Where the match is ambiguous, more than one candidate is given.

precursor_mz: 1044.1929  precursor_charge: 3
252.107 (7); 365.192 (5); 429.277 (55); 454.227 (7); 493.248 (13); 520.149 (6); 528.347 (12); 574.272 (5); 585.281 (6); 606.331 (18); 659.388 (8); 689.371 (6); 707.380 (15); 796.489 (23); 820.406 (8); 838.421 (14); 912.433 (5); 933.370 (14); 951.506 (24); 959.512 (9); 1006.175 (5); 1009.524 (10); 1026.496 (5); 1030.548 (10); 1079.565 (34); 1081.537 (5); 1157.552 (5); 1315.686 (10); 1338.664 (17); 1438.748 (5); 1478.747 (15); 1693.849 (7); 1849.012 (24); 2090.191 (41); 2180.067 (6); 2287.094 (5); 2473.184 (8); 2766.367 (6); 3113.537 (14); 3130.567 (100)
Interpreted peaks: y4 = 429.277; y5 +V = 528.347; y6 +M = 659.388; y8 +NW = 959.512; y9 +A = 1030.548; y12 +GDL = 1315.686; y13 +Y = 1478.747; y15 +SQ = 1693.849; y18 2+ +MQV = 1026.496; y20 +GA = 2180.067; y25 = 2766.367; y27 3+ +HL = 1006.175; b3 +GGH = 252.107; b4 +L = 365.192; b5 +Q = 493.248; b6 +L = 606.331; b7 +T = 707.380; b8 +M = 838.421; b9 +L = 951.506; b11 +GA = 1079.565; b13 +MQ = 1338.664; y20-H2O 2+ = 1081.537; b7-H2O = 689.371; b8-H2O = 820.406; precursor = 3130.567
Candidate sequences:
  GGHLQLTMLGAMQVSQYGDLANWMVPGKK | 99%
Formula: C138H220N38O39S3
Calculated mass: 3129.5562 Da
Bonds covered: 18 of 28
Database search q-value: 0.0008
Measured neutral mass: 3129.557 Da
Order taken from the database: G10-A11, M12-Q13, S15-Q16, G18-L20, N22-W23, P26-K29

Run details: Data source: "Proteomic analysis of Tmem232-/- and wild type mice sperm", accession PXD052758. In terms of species, the sample is from Mus musculus. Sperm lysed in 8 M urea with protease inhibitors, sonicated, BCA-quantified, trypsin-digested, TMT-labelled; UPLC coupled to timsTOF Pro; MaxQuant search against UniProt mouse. The sample: material: sperm from caudal epididymis; time: 8 weeks old; multiplexed genotypes: Tmem232 knockout and wild type. Proteins were cut into peptides with trypsin. The experiment used timsTOF Pro as its mass spectrometer. Charge deconvolution was applied to those fragments whose charge was readable.